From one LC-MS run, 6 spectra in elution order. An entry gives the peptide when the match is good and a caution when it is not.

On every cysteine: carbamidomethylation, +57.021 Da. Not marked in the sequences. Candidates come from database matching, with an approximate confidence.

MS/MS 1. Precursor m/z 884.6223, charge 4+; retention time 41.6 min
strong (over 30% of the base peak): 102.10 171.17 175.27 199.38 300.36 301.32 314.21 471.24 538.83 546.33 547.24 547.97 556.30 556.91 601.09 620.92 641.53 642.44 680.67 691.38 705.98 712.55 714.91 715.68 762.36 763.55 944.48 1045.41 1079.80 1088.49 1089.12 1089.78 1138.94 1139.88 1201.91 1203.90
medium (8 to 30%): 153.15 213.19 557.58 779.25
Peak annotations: 171.17 a2+, 175.27 y1+, 199.38 b2+, 300.36 b3+, 546.33 y4+, 601.09 y10++, 641.53 b6+, 712.55 b7+, 762.36 y6+, 1045.41 y18++, 1088.49 y19++, 1138.94 y20++, 1203.90 y21++
Candidate peptides: {"TPTPLMANDSTETSEAGEEEEDHEGDSENKER via the M+1 peak": "likely"}
Neutral mass: 3534.460 Da (M+1 peak)

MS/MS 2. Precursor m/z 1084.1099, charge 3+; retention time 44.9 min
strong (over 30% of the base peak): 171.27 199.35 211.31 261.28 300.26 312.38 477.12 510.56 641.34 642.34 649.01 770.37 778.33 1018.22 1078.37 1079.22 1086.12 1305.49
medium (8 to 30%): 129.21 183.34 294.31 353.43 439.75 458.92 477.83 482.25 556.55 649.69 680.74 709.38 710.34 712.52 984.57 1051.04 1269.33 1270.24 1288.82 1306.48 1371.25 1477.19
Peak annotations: 129.21 y1-H2O+, 171.27 a2+, 199.35 b2+ or b4++, 261.28 y2+, 300.26 b3+, 477.12 y4+, 482.25 a5+, 510.56 b5+, 641.34 b6+, 649.01 y6+, 709.38 y12++, 712.52 b7+, 770.37 y21+++, 778.33 y7+, 984.57 y27+++, 1018.22 y28+++, 1078.37 precursor-H2O+++, 1270.24 y23++, 1288.82 y11+, 1305.49 y24++, 1371.25 y25++
Candidate peptides: {"TPTPLMAN[Deamidated]DSTETSEAGEEEEDHEGDSENK": "toss-up", "TPTPLMANDSTETSEAGEEEEDHEGDSENK via the M+1 peak": "long shot"}
Neutral mass: 3249.308 Da

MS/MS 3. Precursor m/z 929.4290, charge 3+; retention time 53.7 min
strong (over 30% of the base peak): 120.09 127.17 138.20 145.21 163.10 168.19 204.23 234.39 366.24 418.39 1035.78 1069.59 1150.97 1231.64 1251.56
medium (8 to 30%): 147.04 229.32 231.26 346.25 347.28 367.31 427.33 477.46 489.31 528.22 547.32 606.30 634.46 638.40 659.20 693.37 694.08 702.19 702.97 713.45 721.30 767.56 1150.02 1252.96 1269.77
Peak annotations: no ion series assigned
Candidate peptides: none found
Neutral mass: 2785.265 Da

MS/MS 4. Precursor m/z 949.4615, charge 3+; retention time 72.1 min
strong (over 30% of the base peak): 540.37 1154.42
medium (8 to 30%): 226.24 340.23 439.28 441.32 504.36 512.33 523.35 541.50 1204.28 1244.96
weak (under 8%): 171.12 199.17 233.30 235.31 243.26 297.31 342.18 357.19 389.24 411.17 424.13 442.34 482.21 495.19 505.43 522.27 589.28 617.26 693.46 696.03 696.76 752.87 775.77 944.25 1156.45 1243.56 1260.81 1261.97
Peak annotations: 171.12 a2+, 199.17 b2+, 441.32 b4+, 442.34 b4+ 13C, 482.21 y3+, 512.33 a5+, 523.35 b5-NH3+, 540.37 b5+, 541.50 b5+ 13C, 696.03 b12++, 1154.42 y19++, 1156.45 b10+, 1244.96 y10+, 1260.81 y21++
Candidate peptides: {"TPQNVPYQDLPHLVNADGQ[Deamidated]YLFCR": "toss-up", "TPQNVPYQDLPHLVN[Deamidated]ADGQYLFCR": "long shot", "TPQNVPYQDLPHLVNADGQYLFCR via the M+1 peak": "long shot", "TPQNVPYQ[Deamidated]DLPHLVNADGQYLFCR": "long shot"}
Neutral mass: 2845.363 Da

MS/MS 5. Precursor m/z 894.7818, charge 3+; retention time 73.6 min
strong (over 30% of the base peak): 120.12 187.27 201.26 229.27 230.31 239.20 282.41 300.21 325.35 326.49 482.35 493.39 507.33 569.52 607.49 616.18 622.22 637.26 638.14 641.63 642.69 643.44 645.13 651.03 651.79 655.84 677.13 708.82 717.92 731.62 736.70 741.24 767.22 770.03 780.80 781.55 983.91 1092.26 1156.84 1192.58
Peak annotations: no ion series assigned
Candidate peptides: none found
Neutral mass: 2681.324 Da

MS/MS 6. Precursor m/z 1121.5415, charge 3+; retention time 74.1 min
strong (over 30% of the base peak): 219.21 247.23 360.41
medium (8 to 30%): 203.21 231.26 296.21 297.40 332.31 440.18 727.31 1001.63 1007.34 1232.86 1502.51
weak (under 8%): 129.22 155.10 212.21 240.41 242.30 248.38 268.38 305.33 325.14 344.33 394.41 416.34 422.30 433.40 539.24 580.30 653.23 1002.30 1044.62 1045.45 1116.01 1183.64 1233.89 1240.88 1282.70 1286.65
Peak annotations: 129.22 y1-H2O+, 219.21 a2+, 231.26 y2-NH3+, 247.23 b2+, 305.33 y3+, 332.31 a3+, 360.41 b3+, 416.34 y4-NH3+, 433.40 y4+, 580.30 y5+, 727.31 y6+, 1232.86 y22++, 1282.70 y23++, 1502.51 y28++
Candidate peptides: {"M[Oxidation]VIPGGIDVN[Deamidated]TYLQKPSQGMTSADDFFQGTK": "long shot", "M[Oxidation]VIPGGIDVNTYLQKPSQGMTSADDFFQGTK via the M+1 peak": "long shot", "M[Oxidation]VIPGGIDVNTYLQKPSQ[Deamidated]GMTSADDFFQGTK": "long shot", "M[Oxidation]VIPGGIDVNTYLQ[Deamidated]KPSQGMTSADDFFQGTK": "long shot"}
Neutral mass: 3361.603 Da

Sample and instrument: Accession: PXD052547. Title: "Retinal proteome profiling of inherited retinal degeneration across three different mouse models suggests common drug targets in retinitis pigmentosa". The origin of the sample is Mus musculus. The study profiles the retinal proteome of three inherited retinal degeneration mouse models (rd10, RhoP23H/WT and Rpe65 knockout) against age- and sex-matched wild-type mice to find shared disease pathways and drug targets in retinitis pigmentosa. Cohorts were raised at two institutions and measured in three facilities with data-dependent or data-independent acquisition. The runs here are P23H heterozygous retinas from one data-dependent acquisition cohort. Sample details: material: retina; genotype: RhoP23H/WT heterozygous; health: retinitis pigmentosa model (autosomal dominant). Enzyme: trypsin. These are HCD spectra acquired on Orbitrap Fusion Lumos. Fragment masses are of low resolution, good to about 0.5 m/z.